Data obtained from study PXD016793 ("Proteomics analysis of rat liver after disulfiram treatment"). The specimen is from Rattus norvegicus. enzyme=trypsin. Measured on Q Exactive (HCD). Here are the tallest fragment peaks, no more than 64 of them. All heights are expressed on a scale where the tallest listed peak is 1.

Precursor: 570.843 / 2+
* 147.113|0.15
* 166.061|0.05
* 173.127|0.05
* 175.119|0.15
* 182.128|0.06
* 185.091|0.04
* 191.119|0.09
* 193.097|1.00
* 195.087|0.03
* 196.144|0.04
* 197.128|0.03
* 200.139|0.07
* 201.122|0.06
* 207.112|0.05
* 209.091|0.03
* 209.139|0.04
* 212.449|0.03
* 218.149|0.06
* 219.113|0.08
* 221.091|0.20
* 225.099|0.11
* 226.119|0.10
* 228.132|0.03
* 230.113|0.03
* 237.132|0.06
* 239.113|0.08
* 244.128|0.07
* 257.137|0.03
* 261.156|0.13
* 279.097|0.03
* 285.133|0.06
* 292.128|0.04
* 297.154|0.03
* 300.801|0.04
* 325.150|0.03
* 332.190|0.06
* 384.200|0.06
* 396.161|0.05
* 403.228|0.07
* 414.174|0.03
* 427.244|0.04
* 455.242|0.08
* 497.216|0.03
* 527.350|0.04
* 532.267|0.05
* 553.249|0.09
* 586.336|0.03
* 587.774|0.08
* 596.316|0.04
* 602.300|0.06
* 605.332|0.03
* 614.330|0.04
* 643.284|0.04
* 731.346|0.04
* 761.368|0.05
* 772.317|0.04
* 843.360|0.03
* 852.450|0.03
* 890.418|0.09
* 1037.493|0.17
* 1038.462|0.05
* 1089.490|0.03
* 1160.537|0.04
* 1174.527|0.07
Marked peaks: 147.113 [y1]; 218.149 [y2]; 527.350 [y5]; 239.113 [b2]; 614.330 [b5]; 200.139 [y2-H2O]; 201.122 [y2-NH3]; 596.316 [b5-H2O]; 586.336 [a5]
Plausible peptides: {"HTVLYPLVAK": "90%"}
PTMs: none
Chemical formula: C55H89N13O13
Matched intensity: 12%
Bond coverage: 4 of 9
Protein match: AH receptor-interacting protein (Aip, Q5FWY5)
Species: Rattus norvegicus
Stretches of unproven order: H1-T2, V3-Y5, P6-V8
Another precursor seems to contribute: GYAFVHFETQEAANK/3 at m/z 571.28, with 221.091 [b2]; 261.156 [y2]; 292.128 [b3]; 332.190 [y3]; 403.228 [y4]; 532.267 [y5]; 890.418 [y8]